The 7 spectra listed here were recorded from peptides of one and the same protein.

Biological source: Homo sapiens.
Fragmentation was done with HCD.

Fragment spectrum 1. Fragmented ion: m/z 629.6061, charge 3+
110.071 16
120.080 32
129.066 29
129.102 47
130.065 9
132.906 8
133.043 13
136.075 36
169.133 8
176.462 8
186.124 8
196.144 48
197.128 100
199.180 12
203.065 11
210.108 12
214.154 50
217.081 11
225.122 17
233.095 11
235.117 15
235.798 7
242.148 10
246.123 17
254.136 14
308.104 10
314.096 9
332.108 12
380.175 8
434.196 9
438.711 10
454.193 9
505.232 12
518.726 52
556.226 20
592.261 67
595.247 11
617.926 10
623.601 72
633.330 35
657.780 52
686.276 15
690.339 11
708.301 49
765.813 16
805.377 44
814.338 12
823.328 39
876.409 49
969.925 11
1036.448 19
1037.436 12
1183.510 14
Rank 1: QIDDTMFC[+57.0215]AGDKAGRDS
Conf.: very high
Annotated peaks:
m/z 623.60: prec-H2O³⁺
m/z 592.26: y11²⁺
m/z 518.73: y10²⁺
m/z 657.78: y12²⁺
m/z 214.15: a2
m/z 708.30: y13²⁺
m/z 876.41: y9
m/z 805.38: y8
m/z 823.33: y15²⁺
m/z 633.33: y6
m/z 120.08: imm(F)
m/z 129.07: internal AG
m/z 556.23: b5-NH3
m/z 1036.45: y10
m/z 225.12: b2-NH3
m/z 765.81: y14²⁺
m/z 686.28: b6-H2O
m/z 1183.51: y11
m/z 133.04: imm(C(cam))
m/z 505.23: y5
m/z 332.11: internal DDT
m/z 203.07: y2-H2O
m/z 233.10: internal TM
m/z 217.08: internal DT
m/z 438.71: y9²⁺
m/z 242.15: b2
m/z 308.10: internal FC[+57.0215]
m/z 434.20: y4
m/z 314.10: internal DDT-H2O
m/z 454.19: b4-H2O

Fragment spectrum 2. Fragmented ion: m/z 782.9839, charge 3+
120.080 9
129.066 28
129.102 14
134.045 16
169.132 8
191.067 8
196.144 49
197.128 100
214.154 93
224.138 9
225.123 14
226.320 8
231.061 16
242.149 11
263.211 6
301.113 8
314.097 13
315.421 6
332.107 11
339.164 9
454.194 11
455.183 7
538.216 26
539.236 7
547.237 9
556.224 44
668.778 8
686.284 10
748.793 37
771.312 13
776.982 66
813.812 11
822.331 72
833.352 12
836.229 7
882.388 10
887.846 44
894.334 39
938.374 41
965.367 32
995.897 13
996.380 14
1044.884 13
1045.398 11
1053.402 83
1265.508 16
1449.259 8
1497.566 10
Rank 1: QIDDTMFC[+57.0215]AGDKAGRDSC[+57.0215]QGD
Conf.: very high
Annotated peaks:
m/z 214.15: a2
m/z 1053.40: y19²⁺
m/z 822.33: y15²⁺
m/z 776.98: prec-H2O³⁺
m/z 887.85: y16²⁺
m/z 556.22: b5-NH3
m/z 938.37: y17²⁺
m/z 894.33: y8
m/z 748.79: y14²⁺
m/z 965.37: y9
m/z 129.07: internal AG
m/z 134.05: y1
m/z 1265.51: y12
m/z 231.06: internal DD
m/z 225.12: b2-NH3
m/z 314.10: internal DDT-H2O
m/z 1044.88: y19-NH3²⁺
m/z 995.90: y18²⁺
m/z 833.35: b7-H2O
m/z 332.11: internal DDT
m/z 454.19: b4-H2O
m/z 242.15: b2
m/z 813.81: y15-NH3²⁺
m/z 686.28: b6-H2O
m/z 882.39: b16-H2O²⁺
m/z 224.14: b2-H2O
m/z 547.24: y10²⁺
m/z 339.16: b3-H2O
m/z 120.08: imm(F)
m/z 668.78: y13²⁺
m/z 191.07: y2
m/z 301.11: y3-H2O
m/z 455.18: b4-NH3

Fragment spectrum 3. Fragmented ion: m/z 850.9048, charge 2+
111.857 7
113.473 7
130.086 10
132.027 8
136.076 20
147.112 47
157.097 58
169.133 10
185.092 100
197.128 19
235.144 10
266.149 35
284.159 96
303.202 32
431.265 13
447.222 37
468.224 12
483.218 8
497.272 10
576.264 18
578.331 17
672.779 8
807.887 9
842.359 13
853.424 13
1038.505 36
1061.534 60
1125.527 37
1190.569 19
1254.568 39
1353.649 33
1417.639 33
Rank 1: SPVYESGQQM[+15.9949]FQGVK
Conf.: very high
Annotated peaks:
m/z 185.09: b2
m/z 284.16: b3
m/z 1061.53: y10-CH4SO
m/z 157.10: a2
m/z 147.11: y1
m/z 1254.57: y11
m/z 447.22: b4
m/z 1125.53: y10
m/z 1038.51: y9
m/z 266.15: b3-H2O
m/z 1417.64: y12
m/z 303.20: y3
m/z 136.08: imm(Y)
m/z 197.13: internal PV
m/z 1190.57: y11-CH4SO
m/z 576.26: b5
m/z 578.33: y5
m/z 853.42: y7
m/z 431.27: y4
m/z 130.09: y1-NH3
m/z 169.13: internal PV-CO

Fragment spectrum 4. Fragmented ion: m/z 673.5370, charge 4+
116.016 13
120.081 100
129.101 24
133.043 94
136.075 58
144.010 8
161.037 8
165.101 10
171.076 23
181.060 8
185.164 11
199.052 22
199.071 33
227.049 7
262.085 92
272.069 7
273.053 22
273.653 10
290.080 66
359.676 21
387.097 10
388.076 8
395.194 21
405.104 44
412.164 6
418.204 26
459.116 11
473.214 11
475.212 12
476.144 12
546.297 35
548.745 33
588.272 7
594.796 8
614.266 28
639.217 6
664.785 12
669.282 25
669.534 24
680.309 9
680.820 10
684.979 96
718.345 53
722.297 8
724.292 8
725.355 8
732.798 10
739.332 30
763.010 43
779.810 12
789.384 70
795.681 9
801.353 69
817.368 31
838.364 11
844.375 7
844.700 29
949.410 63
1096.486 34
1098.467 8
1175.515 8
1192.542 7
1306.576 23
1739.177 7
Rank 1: C[+57.0215]EDAYPRQIDDTMFC[+57.0215]AGDKAGRD
Conf.: very high
Annotated peaks:
m/z 120.08: imm(F)
m/z 684.98: y18³⁺
m/z 133.04: a1
m/z 262.09: a2
m/z 789.38: y8
m/z 801.35: y21³⁺
m/z 290.08: b2
m/z 949.41: y9
m/z 136.08: imm(Y)
m/z 718.35: y7
m/z 405.10: b3
m/z 763.01: y20³⁺
m/z 546.30: y5
m/z 1096.49: y10
m/z 548.75: y10²⁺
m/z 739.33: y19³⁺
m/z 614.27: y11²⁺
m/z 418.20: y4
m/z 669.28: prec-NH3⁴⁺
m/z 669.53: prec-NH3⁴⁺ isotope
m/z 395.19: y8²⁺
m/z 359.68: y7²⁺
m/z 779.81: y14²⁺
m/z 476.14: b4
m/z 475.21: y9²⁺
m/z 664.79: y12²⁺
m/z 273.65: y5²⁺
m/z 387.10: b3-H2O
m/z 732.80: b12²⁺
m/z 724.29: b12-NH3²⁺
m/z 722.30: y13²⁺
m/z 725.36: internal PRQIDD
m/z 844.38: y22³⁺
m/z 272.07: b2-H2O
m/z 639.22: b5

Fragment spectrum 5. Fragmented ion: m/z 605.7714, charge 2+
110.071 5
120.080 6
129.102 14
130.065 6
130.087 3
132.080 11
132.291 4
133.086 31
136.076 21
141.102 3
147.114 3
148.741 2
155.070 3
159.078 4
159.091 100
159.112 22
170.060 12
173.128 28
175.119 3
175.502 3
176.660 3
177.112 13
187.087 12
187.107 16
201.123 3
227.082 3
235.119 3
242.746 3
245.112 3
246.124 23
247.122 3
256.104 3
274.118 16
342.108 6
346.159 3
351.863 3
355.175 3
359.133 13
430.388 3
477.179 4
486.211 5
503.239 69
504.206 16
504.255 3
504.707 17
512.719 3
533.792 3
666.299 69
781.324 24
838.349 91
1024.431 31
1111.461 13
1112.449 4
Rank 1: VSWGDYPC[+57.0215]AR
Conf.: very high
Annotated peaks:
m/z 159.09: imm(W)
m/z 838.35: y7
m/z 503.24: y4
m/z 666.30: y5
m/z 1024.43: y8
m/z 781.32: y6
m/z 246.12: internal SW-CO
m/z 159.11: a2
m/z 136.08: imm(Y)
m/z 504.71: y8-NH3²⁺ isotope
m/z 274.12: internal SW
m/z 504.21: y8-NH3²⁺
m/z 187.11: b2
m/z 359.13: internal WGD
m/z 1111.46: y9
m/z 486.21: y4-NH3
m/z 175.12: y1
m/z 355.18: b3-H2O
m/z 512.72: y8²⁺

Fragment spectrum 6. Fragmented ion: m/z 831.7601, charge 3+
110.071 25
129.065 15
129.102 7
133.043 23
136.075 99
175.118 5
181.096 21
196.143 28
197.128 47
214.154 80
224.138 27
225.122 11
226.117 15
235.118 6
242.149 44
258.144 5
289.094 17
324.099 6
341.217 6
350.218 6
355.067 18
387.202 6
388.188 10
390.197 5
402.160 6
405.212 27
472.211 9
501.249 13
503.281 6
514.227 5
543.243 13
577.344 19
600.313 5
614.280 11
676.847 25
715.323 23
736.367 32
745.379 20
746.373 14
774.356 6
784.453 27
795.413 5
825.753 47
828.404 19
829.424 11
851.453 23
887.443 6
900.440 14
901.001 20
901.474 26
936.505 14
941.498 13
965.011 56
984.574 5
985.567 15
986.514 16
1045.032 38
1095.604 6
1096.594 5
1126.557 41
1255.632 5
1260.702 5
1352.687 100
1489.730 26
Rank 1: QLYC[+57.0215]GAVLVHPQWLLTAAHC[+57.0215]R
Conf.: very high
Annotated peaks:
m/z 1352.69: y11
m/z 136.08: imm(Y)
m/z 214.15: a2
m/z 965.01: y17²⁺
m/z 825.75: prec-H2O³⁺
m/z 242.15: b2
m/z 1126.56: y19²⁺
m/z 1045.03: y18²⁺
m/z 736.37: y12-H2O²⁺
m/z 224.14: b2-H2O
m/z 405.21: b3
m/z 1489.73: y12
m/z 110.07: imm(H)
m/z 676.85: y11²⁺
m/z 715.32: y6
m/z 133.04: imm(C(cam))
m/z 851.45: y14²⁺
m/z 745.38: y12²⁺
m/z 828.40: y7
m/z 289.09: internal C[+57.0215]GA
m/z 986.51: b9-H2O
m/z 226.12: internal PQ
m/z 129.07: internal GA
m/z 936.51: y16²⁺
m/z 543.24: y4
m/z 941.50: y8
m/z 225.12: b2-NH3
m/z 614.28: y5
m/z 388.19: b3-NH3
m/z 472.21: y3
m/z 887.44: b8-H2O
m/z 387.20: b3-H2O
m/z 235.12: internal HP
m/z 774.36: b7-H2O
m/z 341.22: internal GAVL
m/z 350.22: internal LVH
m/z 324.10: internal YC[+57.0215]
m/z 1255.63: y10
m/z 175.12: y1

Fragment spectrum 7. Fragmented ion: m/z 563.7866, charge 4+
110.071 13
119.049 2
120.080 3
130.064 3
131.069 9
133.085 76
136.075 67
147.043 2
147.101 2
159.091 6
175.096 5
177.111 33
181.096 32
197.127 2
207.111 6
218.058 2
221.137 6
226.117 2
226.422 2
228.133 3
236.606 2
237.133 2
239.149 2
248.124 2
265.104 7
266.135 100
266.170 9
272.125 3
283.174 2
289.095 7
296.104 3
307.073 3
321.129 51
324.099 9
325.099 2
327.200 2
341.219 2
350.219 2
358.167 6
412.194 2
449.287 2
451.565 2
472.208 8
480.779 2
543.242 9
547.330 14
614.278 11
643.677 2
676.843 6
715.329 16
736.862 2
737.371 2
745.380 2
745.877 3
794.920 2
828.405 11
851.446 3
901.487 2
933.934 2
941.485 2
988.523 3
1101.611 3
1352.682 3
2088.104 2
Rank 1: YC[+57.0215]GAVLVHPQWLLTAAHC[+57.0215]R
Conf.: very high
Annotated peaks:
m/z 136.08: imm(Y)
m/z 715.33: y6
m/z 110.07: imm(H)
m/z 828.41: y7
m/z 614.28: y5
m/z 324.10: b2
m/z 543.24: y4
m/z 472.21: y3
m/z 289.10: internal C[+57.0215]GA
m/z 676.84: y11²⁺
m/z 159.09: imm(W)
m/z 358.17: y6²⁺
m/z 851.45: y14²⁺
m/z 1352.68: y11
m/z 228.13: internal GAV
m/z 745.88: y12²⁺ isotope
m/z 296.10: a2
m/z 272.13: y4²⁺
m/z 451.57: y11³⁺
m/z 745.38: y12²⁺
m/z 449.29: internal VLVH
m/z 736.86: y12-NH3²⁺
m/z 643.68: y17³⁺
m/z 236.61: y3²⁺
m/z 412.19: internal PQW
m/z 350.22: internal LVH
m/z 341.22: internal GAVL
m/z 941.49: y8

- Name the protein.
  Kallikrein-5 (KLK5, Q9Y337).

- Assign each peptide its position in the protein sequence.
  QLYCGAVLVHPQWLLTAAHCR (90-110), YCGAVLVHPQWLLTAAHCR (92-110), SPVYESGQQMFQGVK (124-138), CEDAYPRQIDDTMFCAGDKAGRD (217-239), QIDDTMFCAGDKAGRDS (224-240), QIDDTMFCAGDKAGRDSCQGD (224-244), VSWGDYPCAR (259-268).

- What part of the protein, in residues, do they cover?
  The peptides cover 74 of the 293 residues, i.e. 25%.